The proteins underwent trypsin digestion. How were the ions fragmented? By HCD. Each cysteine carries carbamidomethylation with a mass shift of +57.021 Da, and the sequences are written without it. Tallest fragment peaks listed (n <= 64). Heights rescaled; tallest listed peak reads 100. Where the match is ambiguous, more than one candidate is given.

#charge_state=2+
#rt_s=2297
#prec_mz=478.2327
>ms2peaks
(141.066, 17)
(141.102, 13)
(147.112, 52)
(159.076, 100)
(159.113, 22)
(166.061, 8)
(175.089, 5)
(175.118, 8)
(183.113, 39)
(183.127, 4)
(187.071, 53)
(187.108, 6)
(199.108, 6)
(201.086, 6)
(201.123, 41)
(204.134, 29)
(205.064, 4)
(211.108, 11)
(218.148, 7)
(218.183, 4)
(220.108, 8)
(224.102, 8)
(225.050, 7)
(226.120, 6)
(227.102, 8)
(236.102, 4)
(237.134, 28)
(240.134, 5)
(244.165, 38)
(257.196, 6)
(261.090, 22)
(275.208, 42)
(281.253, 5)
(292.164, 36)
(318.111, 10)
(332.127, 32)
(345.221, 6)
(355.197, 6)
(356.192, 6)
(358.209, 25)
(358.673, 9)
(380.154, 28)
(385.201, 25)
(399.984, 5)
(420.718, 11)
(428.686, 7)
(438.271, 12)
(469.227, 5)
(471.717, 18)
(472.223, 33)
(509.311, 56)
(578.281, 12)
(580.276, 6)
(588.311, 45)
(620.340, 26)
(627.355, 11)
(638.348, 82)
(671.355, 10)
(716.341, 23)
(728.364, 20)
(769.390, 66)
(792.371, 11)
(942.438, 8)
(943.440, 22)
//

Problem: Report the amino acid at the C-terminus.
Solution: The residue is lysine (K).

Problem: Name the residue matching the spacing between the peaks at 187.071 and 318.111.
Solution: That is a gap of 131.040, so it matches methionine (M) (residue mass 131.040).

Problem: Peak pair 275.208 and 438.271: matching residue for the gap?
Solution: Spacing 163.063 -> tyrosine (Y), residue mass 163.063.

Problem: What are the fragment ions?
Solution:
- 159.08: a2
- 638.35: y5
- 769.39: y6
- 509.31: y4
- 187.07: b2
- 147.11: y1
- 275.21: y2
- 292.16: int. YK
- 332.13: int. AME
- 620.34: y5-H2O
- 385.20: y6²⁺
- 261.09: int. ME
- 438.27: y3
- 420.72: y7²⁺
- 318.11: b3
- 201.09: int. EA
- 257.20: y2-H2O
- 469.23: precursor-H2O²⁺

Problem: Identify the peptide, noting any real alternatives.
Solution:
* DAMEAYKK (99%)

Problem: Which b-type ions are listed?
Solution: b2 and b3.

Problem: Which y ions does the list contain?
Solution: y1, y2, y3, y4, y5, y6 and y7.

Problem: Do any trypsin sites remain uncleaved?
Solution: 1, after K7.

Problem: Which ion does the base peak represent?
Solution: The ion observed at m/z 159.076 is a2. It represents the first 2 residues (DA), charge 1+, minus CO.